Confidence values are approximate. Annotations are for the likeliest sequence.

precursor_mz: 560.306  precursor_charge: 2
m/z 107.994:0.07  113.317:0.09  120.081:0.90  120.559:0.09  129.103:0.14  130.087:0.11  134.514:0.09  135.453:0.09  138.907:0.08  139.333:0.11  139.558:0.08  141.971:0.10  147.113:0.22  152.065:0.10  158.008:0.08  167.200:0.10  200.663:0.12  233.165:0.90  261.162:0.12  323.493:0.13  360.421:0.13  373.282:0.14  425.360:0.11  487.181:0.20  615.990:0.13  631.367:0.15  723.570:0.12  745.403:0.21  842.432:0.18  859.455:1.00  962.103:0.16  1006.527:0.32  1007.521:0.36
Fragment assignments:
  859.46 y7
  120.08 Imm-F
  233.17 a2
  1006.53 y8
  147.11 y1
  487.18 internal NNEE
  842.43 y7-NH3
  631.37 y5
  129.10 y1-H2O
  373.28 y3
  261.16 b2
  130.09 y1-NH3
Top candidate: LFNNEELLK
Match probability: 99%
Lower-ranked matches: none
PTMs: none; Elemental formula: C51H82N12O16; Calculated mass: 1118.5972 Da; Explained intensity: 63%; Bond coverage: 5 of 8; Protein: Uncharacterized protein (PBANKA_1417900, A0A509AU54); Taxon: Plasmodium berghei; Measured neutral mass: 1118.597 Da; Order taken from the database: none

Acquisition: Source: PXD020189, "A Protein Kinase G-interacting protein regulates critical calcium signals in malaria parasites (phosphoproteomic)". Sample: Plasmodium berghei ANKA. The proteins had been digested by trypsin. Which instrument? Orbitrap Fusion Lumos.